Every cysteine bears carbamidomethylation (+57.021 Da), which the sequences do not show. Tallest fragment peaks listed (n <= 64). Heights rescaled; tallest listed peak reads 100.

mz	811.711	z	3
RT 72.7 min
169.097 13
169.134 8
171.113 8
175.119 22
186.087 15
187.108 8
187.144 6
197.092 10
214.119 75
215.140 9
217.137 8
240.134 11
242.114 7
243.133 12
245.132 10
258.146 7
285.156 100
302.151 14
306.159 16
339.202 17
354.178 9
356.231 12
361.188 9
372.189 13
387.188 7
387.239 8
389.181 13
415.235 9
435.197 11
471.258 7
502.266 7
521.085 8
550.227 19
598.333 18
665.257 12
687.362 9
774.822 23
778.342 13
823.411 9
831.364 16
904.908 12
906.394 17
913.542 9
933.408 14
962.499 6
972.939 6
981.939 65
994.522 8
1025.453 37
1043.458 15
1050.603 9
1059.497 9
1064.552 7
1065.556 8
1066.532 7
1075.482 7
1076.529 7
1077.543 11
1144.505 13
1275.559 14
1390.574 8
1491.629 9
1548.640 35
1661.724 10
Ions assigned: 175.119 y1, 306.159 y2, 435.197 y3, 550.227 y4, 665.257 y5, 778.342 y6, 906.394 y7, 1043.458 y8, 1144.505 y9, 1275.559 y10, 1390.574 y11, 1491.629 y12, 1548.640 y13, 774.822 y13 2+, 1661.724 y14, 831.364 y14 2+, 904.908 y15 2+, 933.408 y16 2+, 981.939 y17 2+, 1025.453 y18 2+, 214.119 b2, 285.156 b3, 471.258 b5, 972.939 y17-H2O 2+, 197.092 b2-NH3, 169.097 VS-H2O internal, 171.113 AV internal, 186.087 NA internal, 187.108 VS internal, 240.134 AVS-H2O internal, 242.114 SPG internal, 258.146 AVS internal, 302.151 PGF internal, 372.189 NAVS internal, 387.188 IGTD internal, 389.181 SPGF internal, 415.235 PGFI internal
Peptide call: VNAVSPGFIGTDMTHQIN(deam)DEMR
Confidence: 99%
Other candidates: none in contention
Modified residues: deamidation on N18; Chemical formula: C102H161N29O36S2; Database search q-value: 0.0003; Species: Myxococcus xanthus; Neutral mass: 2432.111 Da; Order taken from the database: V1-N2

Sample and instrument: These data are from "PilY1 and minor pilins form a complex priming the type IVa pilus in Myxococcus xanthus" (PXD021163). The sample under study is from Myxococcus xanthus DK 1622. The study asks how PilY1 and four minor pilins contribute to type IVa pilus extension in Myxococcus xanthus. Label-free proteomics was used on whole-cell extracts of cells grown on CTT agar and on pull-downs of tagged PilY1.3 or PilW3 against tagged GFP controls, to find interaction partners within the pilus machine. Recorded for this sample: strain: DK1622 derivative. Proteolysis was carried out with trypsin. Recorded on Q Exactive.